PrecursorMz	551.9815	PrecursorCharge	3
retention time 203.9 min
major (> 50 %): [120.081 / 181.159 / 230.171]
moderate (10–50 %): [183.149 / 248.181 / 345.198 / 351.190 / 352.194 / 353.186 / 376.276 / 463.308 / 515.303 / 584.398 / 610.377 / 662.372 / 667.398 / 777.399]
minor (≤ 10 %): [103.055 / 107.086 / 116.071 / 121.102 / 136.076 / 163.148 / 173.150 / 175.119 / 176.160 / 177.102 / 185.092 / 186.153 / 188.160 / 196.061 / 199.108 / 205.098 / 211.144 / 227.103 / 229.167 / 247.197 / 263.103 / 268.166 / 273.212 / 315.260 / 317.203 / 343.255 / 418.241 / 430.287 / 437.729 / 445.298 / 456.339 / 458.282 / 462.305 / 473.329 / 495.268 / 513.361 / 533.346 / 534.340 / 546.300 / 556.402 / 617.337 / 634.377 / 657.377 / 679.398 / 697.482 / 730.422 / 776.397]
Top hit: [TMT6plex]-DLGFDPLGFSK[TMT6plex], firm
Molecular formula: C72[13C]8H122N14[15N]2O21
Calculated mass: 1652.9180 Da
Error: +2.8 ppm
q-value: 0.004
Species: Emiliania huxleyi
Neutral mass: 1652.923 Da
Peptide ends: one end was not made by the enzyme
Order not fixed by the main ion series: P6-L7
Identified fragments: immonium F at 120.081 | whole tag at 230.171 | internal PLG at 268.166 | a(1) at 317.203 | b(1) at 345.198 | y(1) at 376.276 | a(2) at 430.287 | y(2)-H2O at 445.298 | b(2) at 458.282 | y(2) at 463.308 | b(3) at 515.303 | prec-NH3^3 at 546.300 | y(3) at 610.377 | a(4) at 634.377 | b(4) at 662.372 | y(4) at 667.398 | b(5) at 777.399

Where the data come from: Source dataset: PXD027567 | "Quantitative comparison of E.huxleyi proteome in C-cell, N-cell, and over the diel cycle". The sample was obtained from Emiliania huxleyi. The proteins were cleaved with trypsin. The spectra come from Q Exactive HF, and fragmentation was by HCD.